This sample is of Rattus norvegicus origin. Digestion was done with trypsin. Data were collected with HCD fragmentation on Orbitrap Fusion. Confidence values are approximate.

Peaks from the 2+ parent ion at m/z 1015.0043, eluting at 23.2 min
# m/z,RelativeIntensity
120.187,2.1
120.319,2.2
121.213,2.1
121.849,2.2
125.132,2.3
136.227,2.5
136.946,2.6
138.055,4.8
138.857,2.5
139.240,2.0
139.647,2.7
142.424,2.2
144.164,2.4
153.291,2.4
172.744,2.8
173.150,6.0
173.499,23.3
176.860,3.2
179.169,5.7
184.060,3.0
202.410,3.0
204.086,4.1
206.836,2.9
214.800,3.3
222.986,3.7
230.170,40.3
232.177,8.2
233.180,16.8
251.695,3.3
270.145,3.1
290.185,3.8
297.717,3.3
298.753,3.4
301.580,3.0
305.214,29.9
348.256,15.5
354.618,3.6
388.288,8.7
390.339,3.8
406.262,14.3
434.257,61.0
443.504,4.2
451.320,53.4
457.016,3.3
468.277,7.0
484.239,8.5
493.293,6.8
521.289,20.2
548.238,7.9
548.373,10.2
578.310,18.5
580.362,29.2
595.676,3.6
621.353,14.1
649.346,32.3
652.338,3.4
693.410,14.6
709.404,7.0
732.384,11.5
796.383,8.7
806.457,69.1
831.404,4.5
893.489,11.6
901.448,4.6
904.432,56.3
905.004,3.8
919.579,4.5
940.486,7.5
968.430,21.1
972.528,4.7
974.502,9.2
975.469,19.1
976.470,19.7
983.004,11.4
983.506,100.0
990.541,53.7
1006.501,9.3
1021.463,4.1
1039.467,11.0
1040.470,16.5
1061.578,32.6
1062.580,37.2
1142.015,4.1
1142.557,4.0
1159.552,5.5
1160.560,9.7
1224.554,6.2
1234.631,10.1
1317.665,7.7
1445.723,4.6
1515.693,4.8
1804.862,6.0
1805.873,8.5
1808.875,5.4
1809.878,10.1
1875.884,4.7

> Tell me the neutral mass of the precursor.
Subtract 1.00728 from the m/z and multiply the result by 2: 2027.994 Da.

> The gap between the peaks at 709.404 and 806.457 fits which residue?
The gap comes to 97.053. The residue that fits is proline (P), residue mass 97.053.

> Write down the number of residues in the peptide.
The peptide is 14 residues long.

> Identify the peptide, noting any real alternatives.
[TMTpro]-ESGAM[Oxidation]GDAPSPEEK[TMTpro], near certain, 99%

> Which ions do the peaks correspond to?
* 451.320 = y1
* 580.362 = y2
* 709.404 = y3
* 806.457 = y4
* 893.489 = y5
* 990.541 = y6
* 1061.578 = y7
* 434.257 = b1
* 521.289 = b2
* 578.310 = b3
* 649.346 = b4
* 796.383 = b5
* 968.430 = b7
* 1039.467 = b8
* 972.528 = y6-H2O
* 732.384 = b5-CH4SO
* 904.432 = b7-CH4SO
* 975.469 = b8-CH4SO
* 1021.463 = b8-H2O
* 1159.552 = b10-CH4SO
* 406.262 = a1
* 493.293 = a2
* 621.353 = a4
* 983.004 = parent-CH4SO²⁺
* 305.214 = intact tag
* 976.470 = b8-CH4SO isotope
* 1062.580 = y7 isotope

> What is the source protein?
Tyrosine--tRNA ligase (Yars1, A0ABK0LT71), residues 33 to 46.

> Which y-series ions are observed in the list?
y1, y2, y3, y4, y5, y6 and y7.